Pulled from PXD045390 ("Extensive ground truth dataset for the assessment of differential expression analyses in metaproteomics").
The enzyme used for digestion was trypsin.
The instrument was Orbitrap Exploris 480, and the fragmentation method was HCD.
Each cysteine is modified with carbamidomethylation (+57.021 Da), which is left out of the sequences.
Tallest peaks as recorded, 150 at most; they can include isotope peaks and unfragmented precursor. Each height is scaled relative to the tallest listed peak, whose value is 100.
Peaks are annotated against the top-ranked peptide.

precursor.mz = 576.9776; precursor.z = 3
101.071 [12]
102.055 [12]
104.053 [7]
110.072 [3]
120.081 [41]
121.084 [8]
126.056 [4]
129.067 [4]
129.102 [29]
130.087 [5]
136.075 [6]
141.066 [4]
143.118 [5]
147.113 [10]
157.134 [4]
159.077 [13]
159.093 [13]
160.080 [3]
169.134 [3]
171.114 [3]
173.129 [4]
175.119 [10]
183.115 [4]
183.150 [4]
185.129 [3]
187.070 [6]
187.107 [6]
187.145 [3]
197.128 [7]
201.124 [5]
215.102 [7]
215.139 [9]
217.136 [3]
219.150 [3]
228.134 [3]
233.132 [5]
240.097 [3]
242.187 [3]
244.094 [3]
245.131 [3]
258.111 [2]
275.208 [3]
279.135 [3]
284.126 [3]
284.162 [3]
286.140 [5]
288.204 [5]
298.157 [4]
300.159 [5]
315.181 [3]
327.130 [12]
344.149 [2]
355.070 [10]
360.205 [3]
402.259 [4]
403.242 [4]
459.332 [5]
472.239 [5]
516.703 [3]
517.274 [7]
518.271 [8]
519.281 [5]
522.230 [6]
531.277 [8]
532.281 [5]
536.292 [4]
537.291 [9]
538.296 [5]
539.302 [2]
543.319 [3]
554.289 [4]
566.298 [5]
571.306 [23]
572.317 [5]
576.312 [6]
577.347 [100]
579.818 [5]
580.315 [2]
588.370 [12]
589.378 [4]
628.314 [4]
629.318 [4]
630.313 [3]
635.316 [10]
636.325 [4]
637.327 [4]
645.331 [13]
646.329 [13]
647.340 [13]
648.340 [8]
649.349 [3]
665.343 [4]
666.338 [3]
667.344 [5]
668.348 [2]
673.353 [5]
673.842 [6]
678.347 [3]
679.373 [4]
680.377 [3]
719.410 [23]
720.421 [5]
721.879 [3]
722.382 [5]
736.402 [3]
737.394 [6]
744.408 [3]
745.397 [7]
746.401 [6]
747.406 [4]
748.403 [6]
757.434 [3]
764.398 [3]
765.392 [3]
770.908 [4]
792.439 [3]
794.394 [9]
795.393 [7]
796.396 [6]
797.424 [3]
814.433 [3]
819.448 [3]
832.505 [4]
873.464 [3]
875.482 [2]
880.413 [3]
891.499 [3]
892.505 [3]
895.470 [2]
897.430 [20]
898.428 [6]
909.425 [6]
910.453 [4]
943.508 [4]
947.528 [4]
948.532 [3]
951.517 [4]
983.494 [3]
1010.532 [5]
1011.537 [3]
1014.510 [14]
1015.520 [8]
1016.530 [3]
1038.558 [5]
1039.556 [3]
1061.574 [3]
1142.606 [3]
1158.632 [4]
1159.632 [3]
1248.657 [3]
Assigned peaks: y1-H2O = 129.10, y6 = 719.41, b5 = 571.31, b8 = 897.43, y5 = 588.37, immonium E = 102.06, int(PND) = 327.13, y1 = 147.11, y9^2+ = 531.28, immonium M = 104.05, b8 13C = 898.43, y4 = 459.33, b9 = 1010.53, y10^2+ = 579.82, y1-NH3 = 130.09, b4 = 472.24, y7 = 832.51, y5 13C = 589.38, b5-NH3 = 554.29, y8 = 947.53, y10 = 1158.63, y6^2+ = 360.21, b7-NH3 = 765.39, y12-NH3^2+ = 678.35, b7-H2O = 764.40, y2 = 275.21, b9 13C = 1011.54, y8 13C = 948.53, b2 = 242.19, y10 13C = 1159.63, y9 = 1061.57, b8-NH3 = 880.41, y10^2+ 13C = 580.32
Candidates:
#1 KLDDVPNDLMEALKK (secure)
Mods: none
Mass error: -1.0 ppm
Matched intensity: 26%
Bond coverage: 11 of 14
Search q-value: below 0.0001
Organism: Rhizobium johnstonii
Measured neutral mass: 1727.911 Da
Residues the ladder does not order: K1-L2, A12-L13